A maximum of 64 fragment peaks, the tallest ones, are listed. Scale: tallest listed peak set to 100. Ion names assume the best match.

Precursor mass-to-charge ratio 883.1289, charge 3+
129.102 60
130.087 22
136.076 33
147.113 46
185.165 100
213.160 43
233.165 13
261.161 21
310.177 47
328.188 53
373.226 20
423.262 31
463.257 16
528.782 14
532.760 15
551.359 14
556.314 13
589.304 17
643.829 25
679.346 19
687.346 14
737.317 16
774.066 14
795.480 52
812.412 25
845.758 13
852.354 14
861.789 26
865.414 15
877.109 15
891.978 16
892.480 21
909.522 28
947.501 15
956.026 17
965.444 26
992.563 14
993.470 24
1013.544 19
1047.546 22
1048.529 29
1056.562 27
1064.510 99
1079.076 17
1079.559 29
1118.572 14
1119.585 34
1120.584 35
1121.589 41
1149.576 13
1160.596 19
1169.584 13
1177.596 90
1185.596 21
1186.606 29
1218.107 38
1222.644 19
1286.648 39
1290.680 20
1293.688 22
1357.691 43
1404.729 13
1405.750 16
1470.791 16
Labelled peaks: 147.113 [y1 +K], 310.177 [y2 +Y], 423.262 [y3 +L], 551.359 [y4 +K], 795.480 [y6 +PF], 909.522 [y7 +N], 1056.562 [y8 +M(+15.99)], 528.782 [y8^2], 1185.596 [y9 +E], 1286.648 [y10 +T], 643.829 [y10^2], 1357.691 [y11 +A], 679.346 [y11^2], 891.978 [y16^2], 956.026 [y17^2 +K], 1013.544 [y18^2 +D], 1160.596 [y20^2 +YM], 774.066 [y20^3], 1218.107 [y21^2 +D], 812.412 [y21^3], 213.160 [b2 +LV], 328.188 [b3 +D], 737.317 [b6 +YMD], 865.414 [b7 +K], 993.470 [b9 +GA], 1064.510 [b10 +A], 532.760 [b10^2], 1177.596 [b11 +I], 589.304 [b11^2], 1290.680 [b12 +I], 129.102 [y1-18], 130.087 [y1-17], 992.563 [y8-64], 1222.644 [y10-64], 1293.688 [y11-64], 185.165 [a2], 861.789 [precursor-64^3], 373.226 [int PFK], 136.076 [Y immonium], 892.480 [y16^2 isotope], 1186.606 [y9 isotope]
Assignment: LVDYMDKGAAIIATEM(+15.99)NPFKLYK (very strong, 99%)
Modifications: oxidation on M16; Elemental formula: C121H191N27O35S2; Precursor error: +8.0 ppm; Backbone bonds with an ion: 18 of 22; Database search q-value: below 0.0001; From protein: Large ribosomal subunit protein uL10 (rpl10, Q6M0L1)

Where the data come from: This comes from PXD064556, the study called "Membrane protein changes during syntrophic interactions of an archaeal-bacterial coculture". Species listed for the study: Nitratidesulfovibrio vulgaris str. Hildenborough and Methanococcus maripaludis S2. Sample details: treatment: monoculture; material: whole cells; medium: CCMA medium, anaerobic, 37 °C; time: stationary phase. The proteins had been digested by trypsin. Spectra were recorded on Orbitrap Exploris 480 using HCD fragmentation.